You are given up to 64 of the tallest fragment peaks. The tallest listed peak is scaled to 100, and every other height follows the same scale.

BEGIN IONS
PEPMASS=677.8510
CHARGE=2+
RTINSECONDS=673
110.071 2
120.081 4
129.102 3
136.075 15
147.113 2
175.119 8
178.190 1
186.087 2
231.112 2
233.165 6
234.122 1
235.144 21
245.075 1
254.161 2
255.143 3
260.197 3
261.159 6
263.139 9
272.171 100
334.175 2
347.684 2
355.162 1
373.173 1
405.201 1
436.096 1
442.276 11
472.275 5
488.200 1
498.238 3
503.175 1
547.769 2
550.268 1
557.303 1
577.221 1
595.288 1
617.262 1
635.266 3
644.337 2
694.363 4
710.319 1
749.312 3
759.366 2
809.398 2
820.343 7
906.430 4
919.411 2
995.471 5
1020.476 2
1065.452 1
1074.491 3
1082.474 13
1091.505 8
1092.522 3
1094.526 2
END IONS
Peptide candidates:
1) FLVWDHDPIGR: 0.99
Modified residues: none; Mass error: +3.3 ppm; Cleavages seen: 7 of 10; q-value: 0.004; Order not fixed by the main ion series: F1-L2, P8-G10
Peaks accounted for: 175.119 is y(1), 442.276 is y(4), 557.303 is y(5), 694.363 is y(6), 347.684 is y(6)++, 809.398 is y(7), 405.201 is y(7)++, 995.471 is y(8), 498.238 is y(8)++, 1094.526 is y(9), 547.769 is y(9)++, 261.159 is b(2), 233.165 is a(2), 110.071 is immonium H, 120.081 is immonium F

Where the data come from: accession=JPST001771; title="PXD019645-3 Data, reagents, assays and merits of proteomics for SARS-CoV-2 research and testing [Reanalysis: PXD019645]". The sample: material: cells. The enzyme used for digestion was trypsin. Which instrument? Orbitrap Fusion Lumos.